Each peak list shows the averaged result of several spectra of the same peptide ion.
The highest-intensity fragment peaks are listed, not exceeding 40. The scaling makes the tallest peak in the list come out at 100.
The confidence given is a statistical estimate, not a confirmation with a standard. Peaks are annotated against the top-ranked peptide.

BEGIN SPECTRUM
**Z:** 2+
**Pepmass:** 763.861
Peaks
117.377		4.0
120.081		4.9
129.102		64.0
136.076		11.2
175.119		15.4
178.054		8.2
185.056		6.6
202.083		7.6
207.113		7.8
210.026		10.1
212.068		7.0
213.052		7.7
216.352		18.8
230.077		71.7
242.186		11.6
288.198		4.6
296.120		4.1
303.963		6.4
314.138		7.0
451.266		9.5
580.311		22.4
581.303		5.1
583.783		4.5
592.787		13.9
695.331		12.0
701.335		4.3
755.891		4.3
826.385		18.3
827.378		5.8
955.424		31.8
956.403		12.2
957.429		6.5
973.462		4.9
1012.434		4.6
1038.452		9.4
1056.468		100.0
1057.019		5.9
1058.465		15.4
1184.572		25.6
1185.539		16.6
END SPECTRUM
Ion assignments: y1 175.119, y2 288.198, y3 451.266, y4 580.311, y5 695.331, y6 826.385, y7 955.424, y8 1056.468, y9 1184.572, y9 2+ 592.787, b2 230.077, b6 701.335, y8-H2O 1038.452, y9-H2O 2+ 583.783, b2-H2O 212.068, b2-NH3 213.052, b9-H2O 1058.465, a2 202.083, internal LK 242.186, immonium Y 136.076, y6 iso1 827.378
Suggested sequence: DNLKTEMDEYIR - 0.99
Chemical formula: C64H103N17O24S; Matched intensity: 67%; Bonds covered: 10 of 11; Source protein: PTS system glucose-specific EIICB component (ptsG, P69786); Position in protein: 464-475; Organism: Escherichia coli; Residues the ladder does not order: D1-N2

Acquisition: Sample organism: Escherichia coli. Method used for fragmentation: HCD.